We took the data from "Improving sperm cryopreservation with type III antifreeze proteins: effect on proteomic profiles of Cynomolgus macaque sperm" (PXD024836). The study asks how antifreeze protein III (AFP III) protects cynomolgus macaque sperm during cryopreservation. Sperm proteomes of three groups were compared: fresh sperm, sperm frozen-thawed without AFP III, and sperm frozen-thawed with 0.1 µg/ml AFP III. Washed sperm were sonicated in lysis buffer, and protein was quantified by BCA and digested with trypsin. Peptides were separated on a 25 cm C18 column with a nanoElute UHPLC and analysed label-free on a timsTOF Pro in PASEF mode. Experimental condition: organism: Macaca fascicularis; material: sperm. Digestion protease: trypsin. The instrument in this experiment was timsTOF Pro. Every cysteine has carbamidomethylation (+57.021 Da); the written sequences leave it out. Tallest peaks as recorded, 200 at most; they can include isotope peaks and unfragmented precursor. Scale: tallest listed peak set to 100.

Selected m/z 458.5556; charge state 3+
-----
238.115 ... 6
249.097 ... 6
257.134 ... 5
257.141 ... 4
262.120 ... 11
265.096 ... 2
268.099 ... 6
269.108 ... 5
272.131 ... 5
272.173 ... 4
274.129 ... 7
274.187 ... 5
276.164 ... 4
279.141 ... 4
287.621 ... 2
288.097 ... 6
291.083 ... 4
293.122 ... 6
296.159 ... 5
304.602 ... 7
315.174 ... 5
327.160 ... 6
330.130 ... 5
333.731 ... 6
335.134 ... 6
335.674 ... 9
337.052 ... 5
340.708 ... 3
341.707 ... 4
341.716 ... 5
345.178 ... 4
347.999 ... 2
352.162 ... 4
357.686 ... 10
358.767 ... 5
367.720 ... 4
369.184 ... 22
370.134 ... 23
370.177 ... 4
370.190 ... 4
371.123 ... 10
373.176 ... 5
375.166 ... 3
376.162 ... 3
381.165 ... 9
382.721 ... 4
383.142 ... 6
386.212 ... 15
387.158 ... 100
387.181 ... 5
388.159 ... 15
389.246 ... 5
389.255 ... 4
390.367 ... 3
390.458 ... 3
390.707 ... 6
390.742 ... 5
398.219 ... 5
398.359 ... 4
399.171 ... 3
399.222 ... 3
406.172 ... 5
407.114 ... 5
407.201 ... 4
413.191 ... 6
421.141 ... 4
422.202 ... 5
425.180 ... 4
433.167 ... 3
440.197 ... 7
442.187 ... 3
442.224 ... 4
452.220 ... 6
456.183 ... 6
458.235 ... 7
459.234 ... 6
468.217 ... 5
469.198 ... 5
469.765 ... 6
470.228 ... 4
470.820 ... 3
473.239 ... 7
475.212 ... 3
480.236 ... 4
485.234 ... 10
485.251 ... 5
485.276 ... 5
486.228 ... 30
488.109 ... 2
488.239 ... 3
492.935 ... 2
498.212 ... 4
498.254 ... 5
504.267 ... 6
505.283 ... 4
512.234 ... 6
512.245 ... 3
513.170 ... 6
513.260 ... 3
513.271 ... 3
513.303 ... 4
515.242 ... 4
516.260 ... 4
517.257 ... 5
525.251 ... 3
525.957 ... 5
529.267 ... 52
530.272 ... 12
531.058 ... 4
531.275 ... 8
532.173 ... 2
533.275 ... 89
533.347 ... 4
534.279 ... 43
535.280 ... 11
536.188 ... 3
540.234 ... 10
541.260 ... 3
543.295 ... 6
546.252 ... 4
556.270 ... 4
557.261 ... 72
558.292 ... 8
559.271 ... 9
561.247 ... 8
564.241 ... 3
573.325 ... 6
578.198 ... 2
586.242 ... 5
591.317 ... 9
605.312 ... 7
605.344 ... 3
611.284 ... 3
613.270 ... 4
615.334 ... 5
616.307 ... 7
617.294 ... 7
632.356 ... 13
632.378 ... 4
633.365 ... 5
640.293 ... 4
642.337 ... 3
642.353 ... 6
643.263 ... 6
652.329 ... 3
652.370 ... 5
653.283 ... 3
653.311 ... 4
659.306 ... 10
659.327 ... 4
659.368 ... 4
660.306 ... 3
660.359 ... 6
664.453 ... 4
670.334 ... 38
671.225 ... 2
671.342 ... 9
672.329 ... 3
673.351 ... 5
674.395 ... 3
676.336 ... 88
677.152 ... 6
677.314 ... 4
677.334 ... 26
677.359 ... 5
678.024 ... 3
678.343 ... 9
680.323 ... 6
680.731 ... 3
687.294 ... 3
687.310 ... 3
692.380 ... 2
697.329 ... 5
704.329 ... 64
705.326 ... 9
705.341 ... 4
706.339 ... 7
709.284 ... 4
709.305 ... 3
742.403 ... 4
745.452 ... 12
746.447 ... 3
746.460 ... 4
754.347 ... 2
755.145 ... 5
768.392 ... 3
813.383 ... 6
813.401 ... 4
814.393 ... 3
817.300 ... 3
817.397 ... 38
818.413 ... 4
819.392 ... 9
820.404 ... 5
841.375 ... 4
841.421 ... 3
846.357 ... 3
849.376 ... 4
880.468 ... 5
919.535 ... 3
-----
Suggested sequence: RN(+0.98)DVAFHFNPR (98%)
PTMs: deamidation on N2
Elemental formula: C61H88N20O17
Monoisotopic mass: 1372.6636 Da
Explained intensity: 52%
Cleavages seen: 8 of 10
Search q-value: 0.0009
Measured neutral mass: 1372.645 Da
Marked peaks: b(2) (272.131); y(2) (272.173); y(5)-NH3++ (327.160); y(5)++ (335.674); y(3)-NH3 (369.184); b(3)-NH3 (370.134); y(3)-NH3 isotope (370.190); y(3) (386.212); b(3) (387.158); b(3) isotope (388.159); int HFN (399.171); b(4)-H2O (468.217); b(4)-NH3 (469.198); b(4) (486.228); y(4)-NH3 (516.260); a(5) (529.267); a(5) isotope (530.272); a(5) 2nd isotope (531.275); y(4) (533.275); y(4) isotope (534.279); y(4) 2nd isotope (535.280); b(5)-NH3 (540.234); b(5) (557.261); y(5)-NH3 (653.311); y(5) (670.334); y(5) isotope (671.342); a(6) (676.336); a(6) isotope (677.334); a(6) 2nd isotope (678.343); b(6)-NH3 (687.294); b(6) (704.329); b(6) isotope (705.326); y(6) (817.397); b(7) (841.375)